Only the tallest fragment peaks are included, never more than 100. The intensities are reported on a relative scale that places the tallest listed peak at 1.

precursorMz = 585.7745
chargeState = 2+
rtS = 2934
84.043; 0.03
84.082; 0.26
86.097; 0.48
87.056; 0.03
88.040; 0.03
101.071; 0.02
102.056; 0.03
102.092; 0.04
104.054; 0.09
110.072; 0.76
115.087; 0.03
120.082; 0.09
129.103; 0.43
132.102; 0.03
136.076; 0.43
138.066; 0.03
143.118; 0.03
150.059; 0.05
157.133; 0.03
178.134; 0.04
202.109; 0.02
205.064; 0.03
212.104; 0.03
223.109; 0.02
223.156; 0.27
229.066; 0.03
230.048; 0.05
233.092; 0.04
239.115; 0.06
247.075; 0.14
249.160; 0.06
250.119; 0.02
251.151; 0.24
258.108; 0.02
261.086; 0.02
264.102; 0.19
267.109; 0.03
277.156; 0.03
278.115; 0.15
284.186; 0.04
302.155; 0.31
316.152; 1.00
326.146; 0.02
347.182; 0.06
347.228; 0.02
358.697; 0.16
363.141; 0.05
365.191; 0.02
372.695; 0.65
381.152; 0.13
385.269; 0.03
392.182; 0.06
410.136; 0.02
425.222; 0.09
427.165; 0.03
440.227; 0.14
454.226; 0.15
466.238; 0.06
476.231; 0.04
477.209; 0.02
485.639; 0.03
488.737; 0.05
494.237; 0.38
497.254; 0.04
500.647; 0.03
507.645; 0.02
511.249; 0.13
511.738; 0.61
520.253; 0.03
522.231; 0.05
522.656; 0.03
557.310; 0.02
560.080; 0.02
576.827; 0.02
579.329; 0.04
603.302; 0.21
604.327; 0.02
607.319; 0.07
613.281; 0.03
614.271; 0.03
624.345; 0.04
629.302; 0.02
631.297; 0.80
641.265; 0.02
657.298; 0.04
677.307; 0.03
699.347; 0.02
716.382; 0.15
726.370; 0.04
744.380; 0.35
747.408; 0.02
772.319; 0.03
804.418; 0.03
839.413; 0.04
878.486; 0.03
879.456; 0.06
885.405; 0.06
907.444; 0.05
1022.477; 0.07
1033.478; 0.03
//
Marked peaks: y1 +M 150.059; y2 +N 264.102; y3 +Y 427.165; y5 +HL 677.307; y8 +LNE 1033.478; b2 +HL 251.151; b3 +N 365.191; b4 +E 494.237; b5 +H 631.297; b5 2+ 316.152; b6 +L 744.380; b6 2+ 372.695; b7 +Y 907.444; b7 2+ 454.226; b8 2+ +N 511.249; y2-NH3 247.075; y3-NH3 410.136; b3-H2O 347.182; b4-H2O 476.231; b4-NH3 477.209; b5-H2O 613.281; b5-NH3 614.271; b6-H2O 726.370; a2 223.156; a4 466.238; a5 603.302; a6 716.382; a7 879.456; internal EH-CO 239.115; internal LY-CO 249.160; internal YN-CO 250.119; internal EH 267.109; internal LY 277.156; internal YN 278.115; internal NEH-H2O 363.141; internal NEH 381.152; imm(L/I) 86.097; imm(N) 87.056; imm(E) 102.056; imm(M) 104.054; imm(H) 110.072; imm(Y) 136.076
Possible peptides:
#1 HLNEHLYNM | 99%
PTMs: none; Calculated mass: 1169.5288 Da; Precursor mass error: +4.8 ppm; Backbone bonds with an ion: 8 of 8; Protein match: Calpain small subunit 1 (CAPNS1, P04632); Location: 204-212

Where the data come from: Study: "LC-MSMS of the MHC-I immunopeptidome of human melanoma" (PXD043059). In terms of species, the sample is from Homo sapiens. Conditions of this sample: extract: MHC class I immunoprecipitated peptides. A protease was not used on the sample before the peptides were measured. These spectra were measured on orbitrap.